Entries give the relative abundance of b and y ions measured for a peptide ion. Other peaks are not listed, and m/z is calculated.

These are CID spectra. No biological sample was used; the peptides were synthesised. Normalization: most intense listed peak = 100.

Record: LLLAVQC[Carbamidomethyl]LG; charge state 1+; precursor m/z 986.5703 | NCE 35
349.154, 2.0 (y3)
411.297, 3.0 (b4)
477.213, 13.0 (y4)
510.365, 8.0 (b5)
576.281, 8.0 (y5)
638.424, 18.0 (b6)
647.318, 8.0 (y6)
760.402, 12.0 (y7)
798.454, 59.0 (b7)
873.486, 2.0 (y8)
911.538, 100.0 (b8)

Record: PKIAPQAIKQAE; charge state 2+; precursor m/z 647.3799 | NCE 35
226.155, 15.0 (b2)
330.190, 3.0 (y6++)
339.239, 15.0 (b3)
347.156, 4.0 (y3)
410.276, 30.0 (b4)
474.305, 6.0 (b9++)
475.251, 34.0 (y4)
507.329, 3.0 (b5)
538.335, 56.0 (b10++)
573.853, 100.0 (b11++)
588.335, 10.0 (y5)
598.854, 19.0 (y11++)
635.388, 5.0 (b6)
659.372, 4.0 (y6)
706.425, 9.0 (b7)
787.431, 2.0 (y7)
819.509, 35.0 (b8)
884.484, 67.0 (y8)
947.604, 17.0 (b9)
955.521, 25.0 (y9)
1068.605, 22.0 (y10)
1075.662, 3.0 (b10)

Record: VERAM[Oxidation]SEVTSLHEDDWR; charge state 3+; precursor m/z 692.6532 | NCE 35
361.198, 48.0 (y2)
429.180, 3.0 (y6++)
476.225, 1.0 (y3)
485.723, 1.0 (y7++)
591.252, 4.0 (y4)
610.303, 1.0 (b11++)
629.297, 1.0 (y10++)
678.832, 5.0 (b12++)
720.295, 5.0 (y5)
743.354, 3.0 (b13++)
800.867, 5.0 (b14++)
819.367, 2.0 (b7)
857.354, 7.0 (y6)
858.381, 100.0 (b15++)
918.435, 2.0 (b8)
970.438, 1.0 (y7)
1019.483, 1.0 (b9)
1057.470, 1.0 (y8)
1106.515, 1.0 (b10)
1219.599, 5.0 (b11)

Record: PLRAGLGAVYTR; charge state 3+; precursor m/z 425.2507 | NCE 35
175.119, 2.1 (y1)
211.144, 1.0 (b2)
220.119, 4.2 (y3++)
248.156, 2.1 (b5++)
269.653, 18.8 (y4++)
276.167, 16.7 (y2)
305.171, 11.5 (y5++)
333.682, 12.5 (y6++)
367.245, 4.2 (b3)
368.727, 36.5 (b8++)
418.735, 31.2 (y8++)
439.230, 100.0 (y3)
495.304, 5.2 (b5)
499.793, 3.1 (b10++)
532.304, 17.7 (y10++)
538.298, 40.6 (y4)
588.846, 16.7 (y11++)
608.388, 17.7 (b6)
609.336, 11.5 (y5)
665.409, 13.5 (b7)
666.357, 14.6 (y6)
736.446, 39.6 (b8)
835.515, 4.2 (b9)
836.462, 2.1 (y8)

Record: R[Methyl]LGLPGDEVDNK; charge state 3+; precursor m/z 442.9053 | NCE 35
147.113, 3.0 (y1)
188.595, 1.0 (y3++)
227.660, 3.0 (b4++)
238.129, 4.0 (y4++)
261.156, 27.0 (y2)
276.187, 14.0 (b5++)
284.208, 18.0 (b2)
302.650, 14.0 (y5++)
304.698, 11.0 (b6++)
341.230, 9.0 (b3)
360.164, 18.0 (y6++)
362.211, 52.0 (b7++)
376.183, 80.0 (y3)
388.675, 5.0 (y7++)
426.732, 100.0 (b8++)
437.201, 81.0 (y8++)
454.314, 25.0 (b4)
475.251, 85.0 (y4)
476.267, 65.0 (b9++)
493.743, 2.0 (y9++)
522.254, 14.0 (y10++)
533.780, 36.0 (b10++)
551.366, 3.0 (b5)
578.796, 45.0 (y11++)
590.801, 22.0 (b11++)
604.294, 35.0 (y5)
608.388, 26.0 (b6)
719.321, 6.0 (y6)
723.415, 15.0 (b7)
776.342, 12.0 (y7)
852.457, 11.0 (b8)

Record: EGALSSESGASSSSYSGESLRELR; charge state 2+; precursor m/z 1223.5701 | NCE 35
417.246, 2.1 (y3)
573.347, 1.0 (y4)
686.431, 2.1 (y5)
692.347, 1.0 (y12++)
735.863, 1.0 (y13++)
773.463, 21.7 (y6)
779.379, 2.1 (y14++)
814.897, 4.1 (y15++)
843.408, 7.2 (y16++)
886.924, 53.6 (y17++)
889.390, 3.1 (b10)
951.445, 4.1 (y18++)
959.527, 4.1 (y8)
976.422, 3.1 (b11)
994.961, 5.2 (y19++)
1038.477, 9.3 (y20++)
1046.559, 3.1 (y9)
1063.454, 3.1 (b12)
1095.019, 8.2 (y21++)
1130.538, 7.2 (y22++)
1136.514, 4.1 (b23++)
1150.486, 4.1 (b13)
1159.049, 100.0 (y23++)
1209.622, 6.2 (y10)
1296.654, 5.2 (y11)
1383.686, 4.1 (y12)
1400.581, 1.0 (b15)
1470.718, 4.1 (y13)
1544.635, 2.1 (b17)
1557.750, 3.1 (y14)
1673.677, 2.1 (b18)
1772.841, 1.0 (y17)

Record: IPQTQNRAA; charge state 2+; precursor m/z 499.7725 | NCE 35
211.144, 2.0 (b2)
317.193, 1.0 (y3)
339.203, 1.0 (b3)
394.704, 4.0 (y7++)
419.730, 4.0 (b7++)
431.236, 5.0 (y4)
440.250, 1.0 (b4)
443.230, 100.0 (y8++)
455.249, 8.0 (b8++)
559.295, 4.0 (y5)
568.309, 2.0 (b5)
660.342, 10.0 (y6)
788.401, 11.0 (y7)
885.454, 2.0 (y8)

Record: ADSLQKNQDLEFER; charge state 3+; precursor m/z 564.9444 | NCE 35
175.119, 6.0 (y1)
187.071, 6.0 (b2)
226.119, 3.0 (y3++)
274.103, 6.0 (b3)
290.640, 2.0 (y4++)
304.162, 4.0 (y2)
322.174, 2.0 (b6++)
347.182, 8.0 (y5++)
379.196, 3.0 (b7++)
387.187, 10.0 (b4)
404.695, 3.0 (y6++)
443.225, 13.0 (b8++)
451.230, 42.0 (y3)
468.725, 17.0 (y7++)
500.738, 22.0 (b9++)
515.246, 21.0 (b5)
525.746, 4.0 (y8++)
557.280, 25.0 (b10++)
580.273, 63.0 (y4)
589.794, 46.0 (y9++)
621.802, 20.0 (b11++)
643.341, 5.0 (b6)
653.823, 100.0 (y10++)
693.357, 25.0 (y5)
695.336, 4.0 (b12++)
710.365, 15.0 (y11++)
753.881, 89.0 (y12++)
757.384, 8.0 (b7)
759.857, 15.0 (b13++)
808.384, 23.0 (y6)
811.394, 8.0 (y13++)
885.442, 3.0 (b8)
936.442, 3.0 (y7)
1000.469, 2.0 (b9)

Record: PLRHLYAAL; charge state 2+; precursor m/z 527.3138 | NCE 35
203.139, 2.0 (y2)
309.198, 2.0 (b5++)
344.195, 7.0 (y6++)
367.245, 2.0 (b3)
390.729, 12.0 (b6++)
426.248, 56.0 (b7++)
437.239, 3.0 (y4)
461.767, 100.0 (b8++)
478.787, 2.0 (y8++)
504.304, 6.0 (b4)
617.388, 11.0 (b5)
687.382, 2.0 (y6)
780.452, 9.0 (b6)
843.484, 2.0 (y7)
851.489, 5.0 (b7)
922.526, 2.0 (b8)